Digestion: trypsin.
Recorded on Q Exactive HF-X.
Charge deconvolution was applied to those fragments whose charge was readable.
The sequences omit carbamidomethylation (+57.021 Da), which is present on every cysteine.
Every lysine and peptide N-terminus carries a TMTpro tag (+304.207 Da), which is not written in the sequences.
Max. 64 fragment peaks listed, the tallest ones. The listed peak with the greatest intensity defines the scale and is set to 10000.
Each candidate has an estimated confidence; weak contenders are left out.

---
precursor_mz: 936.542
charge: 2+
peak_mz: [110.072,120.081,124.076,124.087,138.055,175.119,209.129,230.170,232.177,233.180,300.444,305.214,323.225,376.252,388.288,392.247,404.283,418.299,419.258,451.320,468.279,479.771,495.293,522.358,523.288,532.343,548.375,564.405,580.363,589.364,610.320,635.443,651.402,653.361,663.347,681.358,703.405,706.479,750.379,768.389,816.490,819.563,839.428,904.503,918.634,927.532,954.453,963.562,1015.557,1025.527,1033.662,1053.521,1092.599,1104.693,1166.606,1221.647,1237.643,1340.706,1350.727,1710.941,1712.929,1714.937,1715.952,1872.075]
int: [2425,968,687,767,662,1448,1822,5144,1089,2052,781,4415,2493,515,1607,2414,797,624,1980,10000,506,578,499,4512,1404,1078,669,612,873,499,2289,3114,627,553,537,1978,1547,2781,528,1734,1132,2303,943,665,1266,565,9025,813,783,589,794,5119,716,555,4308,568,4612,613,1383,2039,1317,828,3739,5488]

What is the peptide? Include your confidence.
- SMSASADVLALAK (0.99)

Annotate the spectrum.
451.320 y1 | 954.453 b7 | 1872.075 parent | 1053.521 b8 | 1237.643 b10 | 522.358 y2 | 305.214 whole tag | 1166.606 b9 | 635.443 y3 | 706.479 y4 | 392.247 b1 | 819.563 y5 | 610.320 b3 | 681.358 b4 | 768.389 b5 | 523.288 b2 | 1350.727 b11 | 918.634 y6 | 839.428 b6 | 1033.662 y7 | 1025.527 a8 | 927.532 parent-H2O^2 | 1104.693 y8 | 653.361 a4 | 663.347 b4-H2O | 750.379 b5-H2O | 495.293 a2

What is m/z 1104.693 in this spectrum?
m/z 1104.693, ion y8, the last 8 residues (ADVLALAK), charge 1+.

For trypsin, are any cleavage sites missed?
Zero missed sites.